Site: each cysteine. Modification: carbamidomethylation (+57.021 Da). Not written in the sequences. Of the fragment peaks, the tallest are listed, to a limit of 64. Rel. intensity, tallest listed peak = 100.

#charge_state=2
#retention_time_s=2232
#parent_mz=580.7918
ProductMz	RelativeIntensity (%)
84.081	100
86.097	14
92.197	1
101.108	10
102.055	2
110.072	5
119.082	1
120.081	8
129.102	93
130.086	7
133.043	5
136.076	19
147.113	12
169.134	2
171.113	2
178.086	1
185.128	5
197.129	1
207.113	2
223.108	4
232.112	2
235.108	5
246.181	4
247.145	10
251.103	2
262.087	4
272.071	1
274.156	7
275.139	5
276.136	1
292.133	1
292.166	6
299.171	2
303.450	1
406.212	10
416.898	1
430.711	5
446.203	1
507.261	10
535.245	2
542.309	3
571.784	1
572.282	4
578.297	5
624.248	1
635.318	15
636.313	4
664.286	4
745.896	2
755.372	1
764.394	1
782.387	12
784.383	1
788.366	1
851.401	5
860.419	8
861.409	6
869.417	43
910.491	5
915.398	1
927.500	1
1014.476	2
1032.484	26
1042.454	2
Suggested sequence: KYSFGATCVK
Assignment confidence: high, 99%
Other candidates: none
Modifications: only the fixed ones | Calculated mass: 1159.5696 Da | Precursor mass error: -0.5 ppm | From protein: Epidermal growth factor receptor (EGFR, P00533) | Protein's organism: Homo sapiens | Order not shown by the fragments: none
Fragment assignments: 84.081: immonium K-NH3, 101.108: a1, 120.081: immonium F, 129.102: y1-H2O, 130.086: y1-NH3, 133.043: immonium C(cam), 136.076: immonium Y, 147.113: y1, 207.113: int(SF-CO), 223.108: int(YS-CO), 235.108: int(SF), 246.181: y2, 251.103: int(YS), 262.087: int(TC), 274.156: b2-H2O, 275.139: b2-NH3, 276.136: int(FGA), 292.166: b2, 406.212: y3, 507.261: y4, 571.784: prec-H2O^2+, 572.282: prec-NH3^2+, 578.297: y5, 635.318: y6, 636.313: b6-H2O, 755.372: b7, 782.387: y7, 851.401: y8-H2O, 869.417: y8, 915.398: b8, 1014.476: b9, 1032.484: y9

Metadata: Sample from Homo sapiens. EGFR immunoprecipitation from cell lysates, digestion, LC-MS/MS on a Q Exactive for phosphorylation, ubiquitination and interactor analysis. Experimental condition: material: cells; genotype: EGFR T1041A; extract: EGFR immunoprecipitate; method: AP-MS, Q Exactive. These are HCD spectra.